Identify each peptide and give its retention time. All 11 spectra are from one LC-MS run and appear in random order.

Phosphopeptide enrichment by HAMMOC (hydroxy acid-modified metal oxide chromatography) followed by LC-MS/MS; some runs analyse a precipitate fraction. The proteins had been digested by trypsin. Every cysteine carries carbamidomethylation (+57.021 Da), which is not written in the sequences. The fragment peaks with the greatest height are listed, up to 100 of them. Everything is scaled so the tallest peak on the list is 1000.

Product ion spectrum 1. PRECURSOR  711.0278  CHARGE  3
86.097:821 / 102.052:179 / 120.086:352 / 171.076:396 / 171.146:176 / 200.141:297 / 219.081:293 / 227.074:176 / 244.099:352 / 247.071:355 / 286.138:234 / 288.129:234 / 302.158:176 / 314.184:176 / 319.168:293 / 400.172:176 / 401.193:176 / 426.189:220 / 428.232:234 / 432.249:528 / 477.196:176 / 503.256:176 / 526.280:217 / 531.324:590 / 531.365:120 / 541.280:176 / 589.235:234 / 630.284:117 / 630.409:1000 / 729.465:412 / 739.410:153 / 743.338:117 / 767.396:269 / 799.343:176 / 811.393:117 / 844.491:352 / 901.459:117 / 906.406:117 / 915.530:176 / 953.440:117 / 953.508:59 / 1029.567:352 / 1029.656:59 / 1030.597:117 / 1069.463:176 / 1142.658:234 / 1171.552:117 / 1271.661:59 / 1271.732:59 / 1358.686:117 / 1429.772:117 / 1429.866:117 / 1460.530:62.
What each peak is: 86.097 [immonium L/I]; 102.052 [immonium E]; 219.081 [a2]; 247.071 [b2]; 286.138 [ADV internal]; 319.168 [y3]; 432.249 [y4]; 531.324 [y5]; 589.235 [b5]; 630.409 [y6]; 729.465 [y7]; 844.491 [y8]; 915.530 [y9]; 1029.567 [y10]; 1142.658 [y11]; 1271.661 [y12]; 1358.686 [y13]; 1429.772 [y14]
Putative peptide: DMVNELASEINADVVVIGSR
Posterior probability: 0.99
RT (min): 76.2

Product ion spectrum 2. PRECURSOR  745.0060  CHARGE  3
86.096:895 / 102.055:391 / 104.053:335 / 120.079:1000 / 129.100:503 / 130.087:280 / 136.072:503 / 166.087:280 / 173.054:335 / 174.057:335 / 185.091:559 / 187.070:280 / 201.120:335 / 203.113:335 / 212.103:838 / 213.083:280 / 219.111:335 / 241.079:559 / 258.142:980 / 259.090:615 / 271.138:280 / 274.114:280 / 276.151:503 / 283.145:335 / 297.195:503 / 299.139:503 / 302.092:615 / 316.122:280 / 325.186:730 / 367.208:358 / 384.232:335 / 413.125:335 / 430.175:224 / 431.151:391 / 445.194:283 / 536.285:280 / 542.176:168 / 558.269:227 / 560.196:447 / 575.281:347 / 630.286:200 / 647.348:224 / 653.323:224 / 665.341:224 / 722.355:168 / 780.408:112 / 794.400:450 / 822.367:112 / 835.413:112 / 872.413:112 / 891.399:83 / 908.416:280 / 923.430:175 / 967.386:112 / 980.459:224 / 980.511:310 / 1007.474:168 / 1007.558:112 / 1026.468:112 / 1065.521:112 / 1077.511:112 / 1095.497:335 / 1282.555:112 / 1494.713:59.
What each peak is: 86.096 [immonium L/I]; 102.055 [immonium E]; 104.053 [immonium M]; 120.079 [immonium F]; 129.100 [y1-H2O]; 130.087 [y1-NH3]; 185.091 [b2]; 258.142 [y2-H2O]; 271.138 [a3]; 276.151 [y2]; 299.139 [b3]; 325.186 [PNI internal]; 558.269 [b5-NH3]; 575.281 [b5]; 647.348 [y5-H2O]; 665.341 [y5]; 722.355 [b6]; 794.400 [y6]; 891.399 [b8-NH3]; 908.416 [b8]; 923.430 [y7]; 980.459 [y8]; 1007.474 [b9]; 1077.511 [y9-H2O]; 1095.497 [y9]
Putative peptide: SPNIYFADVMDGEEEFIEK
Posterior probability: 0.99
RT (min): 62.5

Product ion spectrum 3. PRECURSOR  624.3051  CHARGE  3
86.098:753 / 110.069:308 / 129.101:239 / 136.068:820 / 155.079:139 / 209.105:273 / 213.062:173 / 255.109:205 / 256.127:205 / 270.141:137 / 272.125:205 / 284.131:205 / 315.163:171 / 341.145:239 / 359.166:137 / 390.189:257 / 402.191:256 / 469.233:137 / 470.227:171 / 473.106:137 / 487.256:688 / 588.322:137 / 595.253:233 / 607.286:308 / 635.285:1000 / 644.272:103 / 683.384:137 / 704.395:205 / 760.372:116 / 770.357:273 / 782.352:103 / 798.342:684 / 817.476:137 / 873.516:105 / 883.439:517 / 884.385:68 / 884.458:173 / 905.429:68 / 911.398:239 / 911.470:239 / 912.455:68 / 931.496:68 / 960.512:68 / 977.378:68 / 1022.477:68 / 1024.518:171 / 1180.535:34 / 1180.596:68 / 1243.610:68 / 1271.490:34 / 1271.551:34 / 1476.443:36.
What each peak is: 86.098 [immonium L/I]; 129.101 [y1-H2O]; 155.079 [PG internal]; 255.109 [b2-NH3]; 272.125 [b2]; 315.163 [y3-H2O]; 341.145 [PGEG internal]; 390.189 [y4]; 402.191 [b3-NH3]; 469.233 [y5-H2O]; 470.227 [y5-NH3]; 487.256 [y5]; 607.286 [a5]; 635.285 [b5]; 760.372 [y7]; 770.357 [a6]; 798.342 [b6]; 883.439 [a7]; 911.398 [b7]; 960.512 [y9]; 1024.518 [b8]; 1271.551 [b10]
Putative peptide: DRFSEYLLSCLPGEGK
Posterior probability: 0.99
RT (min): 56.3

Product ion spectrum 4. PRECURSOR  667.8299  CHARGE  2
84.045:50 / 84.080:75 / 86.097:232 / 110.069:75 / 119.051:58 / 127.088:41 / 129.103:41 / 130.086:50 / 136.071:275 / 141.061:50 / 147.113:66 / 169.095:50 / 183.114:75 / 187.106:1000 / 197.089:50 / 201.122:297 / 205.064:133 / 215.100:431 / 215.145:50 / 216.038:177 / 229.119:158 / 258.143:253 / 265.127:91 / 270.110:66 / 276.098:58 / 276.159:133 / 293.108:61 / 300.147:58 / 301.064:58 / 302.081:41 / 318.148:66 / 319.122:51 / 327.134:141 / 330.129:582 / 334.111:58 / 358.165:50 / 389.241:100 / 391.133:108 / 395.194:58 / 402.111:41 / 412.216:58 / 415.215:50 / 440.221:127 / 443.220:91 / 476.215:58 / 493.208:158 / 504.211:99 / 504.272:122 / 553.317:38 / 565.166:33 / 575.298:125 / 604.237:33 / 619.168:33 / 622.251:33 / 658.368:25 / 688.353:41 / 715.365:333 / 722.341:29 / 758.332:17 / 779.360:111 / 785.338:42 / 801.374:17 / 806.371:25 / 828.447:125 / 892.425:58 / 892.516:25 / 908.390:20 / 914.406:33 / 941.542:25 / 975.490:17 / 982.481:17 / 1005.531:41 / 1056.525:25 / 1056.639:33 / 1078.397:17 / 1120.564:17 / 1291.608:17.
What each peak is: 84.045 [immonium E-H2O]; 84.080 [immonium K-NH3]; 86.097 [immonium L/I]; 129.103 [y1-H2O]; 130.086 [y1-NH3]; 147.113 [y1]; 187.106 [a2]; 197.089 [b2-H2O]; 201.122 [DL-CO internal]; 205.064 [GM(ox) internal]; 215.100 [b2]; 229.119 [DL internal]; 258.143 [y2-H2O]; 276.098 [GM(ox)A internal]; 276.159 [y2]; 318.148 [LGM(ox) internal]; 330.129 [b3]; 334.111 [M(ox)AD internal]; 358.165 [DIE internal]; 389.241 [y3]; 391.133 [GM(ox)AD internal]; 415.215 [a4]; 443.220 [b4]; 504.272 [y4]; 575.298 [y5]; 715.365 [y7-CH4SO]; 722.341 [y6]; 779.360 [y7]; 828.447 [y8-CH4SO]; 892.425 [y8]; 941.542 [y9-CH4SO]; 1005.531 [y9]; 1120.564 [y10]
Putative peptide: DVDLLGM(ox)ADIEK
Posterior probability: 0.99
RT (min): 45.5

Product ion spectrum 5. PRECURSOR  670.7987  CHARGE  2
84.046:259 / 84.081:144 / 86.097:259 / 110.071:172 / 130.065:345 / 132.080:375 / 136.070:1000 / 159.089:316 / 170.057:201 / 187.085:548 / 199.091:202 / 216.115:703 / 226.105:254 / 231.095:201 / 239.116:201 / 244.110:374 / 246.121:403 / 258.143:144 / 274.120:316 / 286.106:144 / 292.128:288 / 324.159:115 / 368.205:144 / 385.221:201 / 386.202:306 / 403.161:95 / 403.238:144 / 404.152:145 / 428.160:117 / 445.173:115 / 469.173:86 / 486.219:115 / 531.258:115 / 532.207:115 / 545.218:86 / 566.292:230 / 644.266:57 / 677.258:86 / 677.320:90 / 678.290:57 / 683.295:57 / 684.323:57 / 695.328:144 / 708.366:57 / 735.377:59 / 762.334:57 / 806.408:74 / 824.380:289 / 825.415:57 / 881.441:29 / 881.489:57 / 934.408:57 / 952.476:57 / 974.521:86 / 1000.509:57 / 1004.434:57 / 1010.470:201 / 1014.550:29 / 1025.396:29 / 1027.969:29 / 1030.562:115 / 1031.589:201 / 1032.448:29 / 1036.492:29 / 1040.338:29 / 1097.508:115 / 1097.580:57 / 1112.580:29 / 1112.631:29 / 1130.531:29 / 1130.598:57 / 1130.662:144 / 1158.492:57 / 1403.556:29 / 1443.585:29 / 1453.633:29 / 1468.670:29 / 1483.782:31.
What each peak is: 84.046 [immonium E-H2O]; 84.081 [immonium K-NH3]; 159.089 [immonium W]; 216.115 [a2]; 226.105 [b2-H2O]; 244.110 [b2]; 258.143 [y2-NH3]; 385.221 [y3-H2O]; 386.202 [y3-NH3]; 403.161 [SWE internal]; 403.238 [y3]; 445.173 [WEE internal]; 532.207 [SWEE internal]; 566.292 [y4]; 677.320 [y5-H2O]; 678.290 [y5-NH3]; 695.328 [y5]; 806.408 [y6-H2O]; 824.380 [y6]; 1010.470 [y7]; 1097.508 [y8]
Putative peptide: GWSWEEYQQK
Posterior probability: 0.99
RT (min): 41.4

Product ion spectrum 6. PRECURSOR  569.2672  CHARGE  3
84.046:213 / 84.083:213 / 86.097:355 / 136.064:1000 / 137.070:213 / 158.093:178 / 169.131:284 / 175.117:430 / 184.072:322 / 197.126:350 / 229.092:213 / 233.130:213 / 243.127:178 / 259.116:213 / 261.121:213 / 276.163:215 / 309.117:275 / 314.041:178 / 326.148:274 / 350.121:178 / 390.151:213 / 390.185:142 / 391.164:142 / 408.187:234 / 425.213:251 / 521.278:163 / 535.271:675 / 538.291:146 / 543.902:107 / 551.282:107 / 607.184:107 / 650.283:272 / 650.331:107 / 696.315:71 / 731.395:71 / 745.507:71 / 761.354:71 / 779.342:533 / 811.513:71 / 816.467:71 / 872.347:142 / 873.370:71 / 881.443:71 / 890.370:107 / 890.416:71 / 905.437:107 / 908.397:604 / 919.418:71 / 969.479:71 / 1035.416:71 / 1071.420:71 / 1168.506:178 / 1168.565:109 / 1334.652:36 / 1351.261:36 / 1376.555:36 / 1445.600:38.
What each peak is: 84.046 [immonium E-H2O]; 86.097 [immonium L/I]; 158.093 [y1-NH3]; 169.131 [PV-CO internal]; 175.117 [y1]; 197.126 [PV internal]; 229.092 [b2]; 233.130 [PY-CO internal]; 261.121 [PY internal]; 276.163 [y2]; 309.117 [b3-NH3]; 326.148 [b3]; 390.185 [y6++]; 408.187 [b4-NH3]; 425.213 [b4]; 521.278 [b5-NH3]; 535.271 [y4]; 538.291 [b5]; 650.283 [y5]; 761.354 [y6-H2O]; 779.342 [y6]; 890.370 [y7-H2O]; 908.397 [y7]; 1071.420 [y8]; 1168.506 [y9]
Putative peptide: NNPVIPYEEDCVTR
Posterior probability: 0.99
RT (min): 37.2

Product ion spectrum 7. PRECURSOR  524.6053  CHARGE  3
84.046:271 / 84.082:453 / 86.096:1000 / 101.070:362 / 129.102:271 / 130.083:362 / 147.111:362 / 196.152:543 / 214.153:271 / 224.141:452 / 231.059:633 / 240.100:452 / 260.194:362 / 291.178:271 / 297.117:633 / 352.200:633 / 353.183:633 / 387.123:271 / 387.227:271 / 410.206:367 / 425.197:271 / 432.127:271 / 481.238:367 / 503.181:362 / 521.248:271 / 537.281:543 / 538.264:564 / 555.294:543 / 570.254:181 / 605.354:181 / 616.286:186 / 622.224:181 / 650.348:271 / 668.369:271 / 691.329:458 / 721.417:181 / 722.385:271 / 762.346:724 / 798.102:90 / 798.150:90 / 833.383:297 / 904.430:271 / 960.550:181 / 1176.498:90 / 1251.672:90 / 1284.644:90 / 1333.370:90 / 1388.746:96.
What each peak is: 84.046 [immonium Q-NH3]; 84.082 [immonium K-NH3]; 86.096 [immonium L/I]; 101.070 [a1]; 129.102 [y1-H2O]; 130.083 [y1-NH3]; 147.111 [y1]; 214.153 [a2]; 224.141 [b2-H2O]; 231.059 [DD internal]; 260.194 [y2]; 352.200 [b3-H2O]; 353.183 [b3-NH3]; 432.127 [SDDN internal]; 481.238 [b4-NH3]; 537.281 [b5-H2O]; 538.264 [b5-NH3]; 555.294 [b5]; 650.348 [b6-H2O]; 668.369 [b6]; 691.329 [y6]; 721.417 [b7-H2O]; 722.385 [y14++]; 762.346 [y7]; 833.383 [y8]; 904.430 [y9]
Putative peptide: QLQQGLAAASDDNLK
Posterior probability: 0.99
RT (min): 31.9

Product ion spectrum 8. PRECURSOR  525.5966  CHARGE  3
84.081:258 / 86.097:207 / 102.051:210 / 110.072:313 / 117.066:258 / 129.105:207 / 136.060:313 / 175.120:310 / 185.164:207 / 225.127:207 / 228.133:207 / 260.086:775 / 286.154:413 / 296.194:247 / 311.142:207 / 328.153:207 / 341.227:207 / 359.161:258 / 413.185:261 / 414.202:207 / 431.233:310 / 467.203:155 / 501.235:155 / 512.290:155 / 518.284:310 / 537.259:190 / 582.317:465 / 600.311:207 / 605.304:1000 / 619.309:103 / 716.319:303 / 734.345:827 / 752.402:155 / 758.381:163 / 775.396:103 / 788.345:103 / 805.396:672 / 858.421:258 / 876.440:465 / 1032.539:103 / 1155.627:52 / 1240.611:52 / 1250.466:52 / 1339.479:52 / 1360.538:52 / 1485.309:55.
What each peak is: 86.097 [immonium L/I]; 117.066 [a2]; 175.120 [y1]; 228.133 [AGV internal]; 260.086 [b3]; 286.154 [y2-NH3]; 341.227 [VLAG internal]; 359.161 [b4]; 414.202 [y3-NH3]; 431.233 [y3]; 501.235 [y4-NH3]; 518.284 [y4]; 582.317 [b7-H2O]; 600.311 [b7]; 605.304 [y5]; 716.319 [y6-H2O]; 734.345 [y6]; 752.402 [b9-H2O]; 788.345 [y7-NH3]; 805.396 [y7]; 858.421 [y8-H2O]; 876.440 [y8]; 1032.539 [y10]
Putative peptide: SGDVLAGVAAESSQQR
Posterior probability: 0.99
RT (min): 34.6

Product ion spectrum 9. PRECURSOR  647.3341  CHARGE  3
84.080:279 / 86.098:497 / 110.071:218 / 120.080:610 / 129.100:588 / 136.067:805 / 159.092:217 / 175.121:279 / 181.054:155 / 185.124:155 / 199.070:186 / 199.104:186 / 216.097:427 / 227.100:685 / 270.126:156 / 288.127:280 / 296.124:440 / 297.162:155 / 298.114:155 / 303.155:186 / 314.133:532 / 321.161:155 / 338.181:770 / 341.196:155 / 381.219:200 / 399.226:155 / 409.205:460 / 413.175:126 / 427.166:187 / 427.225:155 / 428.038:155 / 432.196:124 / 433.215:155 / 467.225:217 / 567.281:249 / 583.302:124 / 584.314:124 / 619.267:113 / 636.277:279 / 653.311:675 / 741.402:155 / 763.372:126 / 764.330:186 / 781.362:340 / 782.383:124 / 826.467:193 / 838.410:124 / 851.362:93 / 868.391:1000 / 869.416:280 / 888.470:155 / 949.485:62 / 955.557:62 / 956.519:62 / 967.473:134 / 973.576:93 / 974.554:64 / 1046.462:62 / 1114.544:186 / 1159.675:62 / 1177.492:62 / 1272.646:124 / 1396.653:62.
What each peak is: 84.080 [immonium K-NH3]; 86.098 [immonium L/I]; 120.080 [immonium F]; 159.092 [immonium W]; 175.121 [y1]; 216.097 [SQ internal]; 227.100 [PE internal]; 296.124 [PES-H2O internal]; 314.133 [PES internal]; 321.161 [y2-NH3]; 338.181 [y2]; 427.225 [PESL internal]; 467.225 [y3]; 636.277 [y4-NH3]; 653.311 [y4]; 763.372 [y5-H2O]; 764.330 [y5-NH3]; 781.362 [y5]; 826.467 [b8]; 851.362 [y6-NH3]; 868.391 [y6]; 949.485 [y7-H2O]; 955.557 [b9-H2O]; 956.519 [b9-NH3]; 967.473 [y7]; 973.576 [b9]; 1114.544 [y8]; 1159.675 [b11]; 1272.646 [y10]
Putative peptide: IKPESLSAFVSQWEYR
Posterior probability: 0.99
RT (min): 56.5

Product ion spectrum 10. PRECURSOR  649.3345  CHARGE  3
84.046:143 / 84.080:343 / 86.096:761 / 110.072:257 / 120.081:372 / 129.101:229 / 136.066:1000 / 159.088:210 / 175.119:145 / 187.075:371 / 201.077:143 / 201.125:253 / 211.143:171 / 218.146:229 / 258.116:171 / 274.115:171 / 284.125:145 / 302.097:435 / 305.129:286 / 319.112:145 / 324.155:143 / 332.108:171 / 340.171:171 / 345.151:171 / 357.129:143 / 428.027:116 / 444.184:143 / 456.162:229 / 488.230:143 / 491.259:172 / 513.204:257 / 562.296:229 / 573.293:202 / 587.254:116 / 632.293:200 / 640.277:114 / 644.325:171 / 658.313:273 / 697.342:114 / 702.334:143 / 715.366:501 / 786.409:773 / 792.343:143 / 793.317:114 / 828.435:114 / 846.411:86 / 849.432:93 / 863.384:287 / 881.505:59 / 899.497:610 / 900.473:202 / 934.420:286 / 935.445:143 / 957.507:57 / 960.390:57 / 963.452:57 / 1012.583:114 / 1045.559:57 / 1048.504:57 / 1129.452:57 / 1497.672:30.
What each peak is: 84.080 [immonium K-NH3]; 86.096 [immonium L/I]; 129.101 [y1-H2O]; 201.125 [y2-NH3]; 218.146 [y2]; 302.097 [DDA internal]; 332.108 [TDD internal]; 345.151 [ASW internal]; 491.259 [y4]; 562.296 [y5]; 573.293 [b5]; 644.325 [b6]; 697.342 [b7-H2O]; 715.366 [b7]; 786.409 [b8]; 792.343 [y7]; 863.384 [y8]; 881.505 [b9-H2O]; 899.497 [b9]; 900.473 [b18++]; 934.420 [y9]; 1012.583 [b10]
Putative peptide: KLTDDAAALLAADDASWAK
Posterior probability: 0.99
RT (min): 53.4

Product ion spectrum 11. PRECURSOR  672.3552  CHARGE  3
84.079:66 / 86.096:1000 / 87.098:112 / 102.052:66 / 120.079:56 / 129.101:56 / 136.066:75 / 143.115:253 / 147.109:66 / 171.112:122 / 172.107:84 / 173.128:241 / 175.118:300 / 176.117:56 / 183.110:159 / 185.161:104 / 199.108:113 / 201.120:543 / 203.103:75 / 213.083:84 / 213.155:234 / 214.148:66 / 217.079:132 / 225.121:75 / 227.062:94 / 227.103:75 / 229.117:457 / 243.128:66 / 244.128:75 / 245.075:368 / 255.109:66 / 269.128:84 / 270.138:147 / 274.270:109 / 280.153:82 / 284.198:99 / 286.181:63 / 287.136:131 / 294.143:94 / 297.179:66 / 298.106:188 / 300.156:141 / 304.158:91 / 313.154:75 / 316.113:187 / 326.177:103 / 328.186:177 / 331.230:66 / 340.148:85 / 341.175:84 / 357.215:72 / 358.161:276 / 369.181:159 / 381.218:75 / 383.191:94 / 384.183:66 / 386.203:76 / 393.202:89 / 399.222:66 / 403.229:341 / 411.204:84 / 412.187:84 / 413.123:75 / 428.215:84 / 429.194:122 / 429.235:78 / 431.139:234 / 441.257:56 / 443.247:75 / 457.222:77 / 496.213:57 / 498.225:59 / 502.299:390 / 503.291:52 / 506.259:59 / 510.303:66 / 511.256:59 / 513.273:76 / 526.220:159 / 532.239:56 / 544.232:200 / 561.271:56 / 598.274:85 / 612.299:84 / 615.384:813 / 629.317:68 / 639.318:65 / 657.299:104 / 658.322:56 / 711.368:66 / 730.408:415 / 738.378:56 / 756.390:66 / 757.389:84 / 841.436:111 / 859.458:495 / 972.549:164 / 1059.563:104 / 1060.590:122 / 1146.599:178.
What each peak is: 86.096 [immonium L/I]; 87.098 [immonium L/I isotope]; 102.052 [immonium E]; 175.118 [y1]; 185.161 [LV-CO internal]; 201.120 [a2]; 213.155 [LV internal]; 217.079 [DE-CO internal]; 227.062 [DE-H2O internal]; 229.117 [b2]; 245.075 [DE internal]; 287.136 [y2-NH3]; 298.106 [DEA-H2O internal]; 300.156 [ADL internal]; 304.158 [y2]; 316.113 [DEA internal]; 328.186 [DLV internal]; 340.148 [b3-H2O]; 358.161 [b3]; 386.203 [y3-NH3]; 399.222 [ADLV internal]; 403.229 [y3]; 429.194 [b4]; 431.139 [DEAD internal]; 457.222 [EDLV internal]; 502.299 [y4]; 526.220 [b5-H2O]; 544.232 [b5]; 615.384 [y5]; 629.317 [a6]; 657.299 [b6]; 730.408 [y6]; 738.378 [b7-H2O]; 756.390 [b7]; 841.436 [y7-H2O]; 859.458 [y7]; 972.549 [y8]; 1059.563 [y9]; 1146.599 [y10]
Putative peptide: LDEADLVLSSLEDLVVER
Posterior probability: 0.99
RT (min): 78.9